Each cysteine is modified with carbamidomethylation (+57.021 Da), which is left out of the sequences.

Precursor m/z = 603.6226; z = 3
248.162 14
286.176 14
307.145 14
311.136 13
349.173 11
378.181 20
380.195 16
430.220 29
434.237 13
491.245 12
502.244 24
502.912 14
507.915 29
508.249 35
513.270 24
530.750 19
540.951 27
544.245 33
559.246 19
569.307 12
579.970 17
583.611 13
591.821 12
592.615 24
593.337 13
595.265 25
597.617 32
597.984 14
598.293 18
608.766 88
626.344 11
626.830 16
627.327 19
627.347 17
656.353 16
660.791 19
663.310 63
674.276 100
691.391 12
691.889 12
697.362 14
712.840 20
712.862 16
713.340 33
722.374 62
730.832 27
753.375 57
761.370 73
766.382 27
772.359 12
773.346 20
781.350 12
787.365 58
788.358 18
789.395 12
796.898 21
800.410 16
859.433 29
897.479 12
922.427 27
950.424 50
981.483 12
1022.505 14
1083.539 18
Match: TREGN(+0.98)DLYHEMITTK
How sure: 0.95
Mods: deamidation on N5
Monoisotopic mass: 1807.8411 Da
Intensity explained: 39%
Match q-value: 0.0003
Peak labels:
y2+ 248.162
y5+ 593.337
y6+ 722.374
y7+ 859.433
y7++ 430.220
y8+ 1022.505
b5+ 559.246
b6+ 674.276
b7+ 787.365
b8+ 950.424
b9++ 544.245
b10++ 608.766
b12++ 730.832
b13++ 781.350
b13-H2O++ 772.359
a8+ 922.427
parent-H2O+++ 597.617

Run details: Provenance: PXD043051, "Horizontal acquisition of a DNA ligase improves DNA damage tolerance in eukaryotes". The sample was sourced from Adineta vaga. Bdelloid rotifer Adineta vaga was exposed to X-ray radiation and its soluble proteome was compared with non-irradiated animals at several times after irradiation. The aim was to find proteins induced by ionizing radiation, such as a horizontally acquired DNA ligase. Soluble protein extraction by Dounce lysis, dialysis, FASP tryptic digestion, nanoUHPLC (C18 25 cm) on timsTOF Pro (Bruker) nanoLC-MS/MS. Experimental condition: material: whole animal soluble protein extract. The protease here was trypsin. Mass spectrometer: timsTOF Pro.